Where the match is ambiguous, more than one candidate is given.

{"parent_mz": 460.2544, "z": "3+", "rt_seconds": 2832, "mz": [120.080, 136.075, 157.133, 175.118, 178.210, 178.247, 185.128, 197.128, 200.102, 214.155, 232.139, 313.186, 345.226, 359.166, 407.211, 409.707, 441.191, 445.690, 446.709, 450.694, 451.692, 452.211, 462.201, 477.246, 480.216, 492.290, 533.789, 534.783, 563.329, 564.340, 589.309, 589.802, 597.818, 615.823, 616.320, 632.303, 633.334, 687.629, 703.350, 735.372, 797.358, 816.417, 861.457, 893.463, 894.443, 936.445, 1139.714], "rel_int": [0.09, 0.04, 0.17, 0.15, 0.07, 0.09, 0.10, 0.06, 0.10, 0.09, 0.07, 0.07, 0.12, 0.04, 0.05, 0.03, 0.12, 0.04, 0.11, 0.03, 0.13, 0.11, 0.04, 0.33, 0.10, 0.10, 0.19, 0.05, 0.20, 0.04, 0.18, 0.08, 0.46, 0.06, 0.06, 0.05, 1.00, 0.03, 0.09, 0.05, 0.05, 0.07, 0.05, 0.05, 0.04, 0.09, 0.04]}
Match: IAQIPVGDAFLGR with a sodium ion in place of a proton (+21.982 Da); the site is not settled
Assignment confidence: probable, 90%
Fragment matches: 175.118 = y1+ +R, 232.139 = y2+ +G, 345.226 = y3+ +L, 492.290 = y4+ +F, 563.329 = y5+ +A, 477.246 = y9++, 533.789 = y10++ +I, 597.818 = y11++ +Q, 633.334 = y12++ +A, 185.128 = b2+ +IA, 313.186 = b3+ +Q, 816.417 = b8+, 936.445 = y9-NH3+, 589.309 = y11-NH3++, 157.133 = a2+, 197.128 = internal PV, 200.102 = internal AQ, 120.080 = Imm-F

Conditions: Species: Pyropia haitanensis. Cleaved with trypsin. Fragmentation was carried out by HCD, with Orbitrap Fusion Lumos as the instrument.